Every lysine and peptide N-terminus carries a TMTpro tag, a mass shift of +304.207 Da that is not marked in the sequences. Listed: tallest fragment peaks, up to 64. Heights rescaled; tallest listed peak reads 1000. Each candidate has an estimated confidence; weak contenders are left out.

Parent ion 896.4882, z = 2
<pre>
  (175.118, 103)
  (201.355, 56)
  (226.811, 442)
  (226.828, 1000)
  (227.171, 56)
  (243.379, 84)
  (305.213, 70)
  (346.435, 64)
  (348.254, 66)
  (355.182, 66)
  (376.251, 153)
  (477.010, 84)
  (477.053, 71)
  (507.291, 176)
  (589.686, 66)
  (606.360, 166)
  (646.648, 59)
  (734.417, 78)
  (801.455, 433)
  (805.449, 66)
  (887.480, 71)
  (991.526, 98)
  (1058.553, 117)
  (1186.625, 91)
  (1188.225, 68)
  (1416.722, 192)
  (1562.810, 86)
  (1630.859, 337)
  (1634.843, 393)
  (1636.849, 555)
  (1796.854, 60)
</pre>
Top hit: AMVQAADLGTNIQR [99%]
Elemental formula: C69[13C]7H131N21[15N]2O24S
Share of listed intensity explained: 35%
Backbone bonds with an ion: 7 of 13
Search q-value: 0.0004
Precursor neutral mass: 1790.962 Da
Order taken from the database: A6-D7, L8-Q13
Ion assignments: 175.118 is y1, 801.455 is y7, 1058.553 is y10, 1186.625 is y11, 1416.722 is y13, 376.251 is b1, 507.291 is b2, 606.360 is b3, 734.417 is b4, 805.449 is b5, 991.526 is b7, 348.254 is a1, 887.480 is parent-H2O++, 305.213 is cleaved tag

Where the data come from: The proteins had been digested by trypsin. These spectra were measured on Orbitrap Fusion Lumos.